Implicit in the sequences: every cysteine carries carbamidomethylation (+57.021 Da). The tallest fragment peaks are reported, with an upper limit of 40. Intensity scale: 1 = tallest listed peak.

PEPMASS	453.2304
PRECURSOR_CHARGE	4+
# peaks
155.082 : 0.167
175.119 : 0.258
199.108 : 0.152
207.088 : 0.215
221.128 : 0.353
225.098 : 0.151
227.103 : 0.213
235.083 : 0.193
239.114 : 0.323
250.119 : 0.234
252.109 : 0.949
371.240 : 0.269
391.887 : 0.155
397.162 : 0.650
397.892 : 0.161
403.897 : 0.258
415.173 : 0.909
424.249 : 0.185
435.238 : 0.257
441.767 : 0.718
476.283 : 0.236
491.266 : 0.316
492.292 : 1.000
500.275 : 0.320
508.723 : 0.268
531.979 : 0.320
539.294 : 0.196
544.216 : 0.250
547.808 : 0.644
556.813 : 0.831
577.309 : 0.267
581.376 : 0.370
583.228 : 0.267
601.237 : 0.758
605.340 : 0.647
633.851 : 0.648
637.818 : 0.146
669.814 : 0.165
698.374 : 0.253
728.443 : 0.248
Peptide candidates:
- HNYEGPETHTSLRRL [very strong, 99%]
Modified residues: none
Precursor mass error: +0.4 ppm
Stretches of unproven order: H1-N2, H9-L15
Fragment assignments: 492.29: y8^2, 252.11: b2, 415.17: b3, 556.81: y9^2, 601.24: b5, 441.77: y7^2, 397.16: b3-H2O, 633.85: y11^2, 605.34: y10^2, 547.81: y9-H2O^2, 239.11: TH internal, 583.23: b5-H2O, 403.90: y10^3, 698.37: y12^2, 544.22: b4, 728.44: y6-NH3, 227.10: PE internal, 235.08: b2-NH3, 155.08: GP internal, 199.11: PE-CO internal

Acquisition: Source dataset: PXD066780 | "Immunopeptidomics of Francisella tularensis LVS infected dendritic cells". MHC-II (I-Ab) complexes were immunoprecipitated with Y-3P antibody, acid-eluted and cleaned by SCX and C18 solid-phase extraction. Bacterial pellets were lysed in SDC and digested with Lys-C/trypsin. Nano-LC C18 reversed phase with positive-mode HCD DDA on a Q Exactive. Measurement was carried out with no protease digestion. Spectrometer: Q Exactive.